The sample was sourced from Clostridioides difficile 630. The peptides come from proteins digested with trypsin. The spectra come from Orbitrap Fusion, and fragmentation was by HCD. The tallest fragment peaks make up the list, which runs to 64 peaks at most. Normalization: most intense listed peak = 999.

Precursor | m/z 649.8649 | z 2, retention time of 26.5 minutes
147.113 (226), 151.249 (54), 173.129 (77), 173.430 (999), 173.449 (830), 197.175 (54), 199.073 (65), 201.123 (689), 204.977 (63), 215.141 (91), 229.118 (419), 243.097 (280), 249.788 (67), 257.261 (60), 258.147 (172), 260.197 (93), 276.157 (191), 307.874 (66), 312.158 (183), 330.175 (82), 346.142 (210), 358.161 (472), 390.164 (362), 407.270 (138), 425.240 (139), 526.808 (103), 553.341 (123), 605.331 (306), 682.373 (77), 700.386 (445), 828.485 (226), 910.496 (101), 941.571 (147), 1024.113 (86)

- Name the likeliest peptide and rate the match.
  DLEIKPDVIEK
Probability: 0.99

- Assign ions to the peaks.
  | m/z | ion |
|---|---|
| 147.113 | y1 |
| 201.123 | a2 |
| 229.118 | b2 |
| 258.147 | y2-H2O |
| 276.157 | y2 |
| 312.158 | PDV internal |
| 358.161 | b3 |
| 425.240 | PDVI internal |
| 526.808 | y9-H2O²⁺ |
| 682.373 | y6-H2O |
| 700.386 | y6 |
| 828.485 | y7 |
| 910.496 | b8 |
| 941.571 | y8 |

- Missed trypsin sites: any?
  No.

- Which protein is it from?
  HPr kinase/phosphorylase (scoC, Q180Q7), residues 94 to 104.

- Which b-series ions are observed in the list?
  b2, b3 and b8.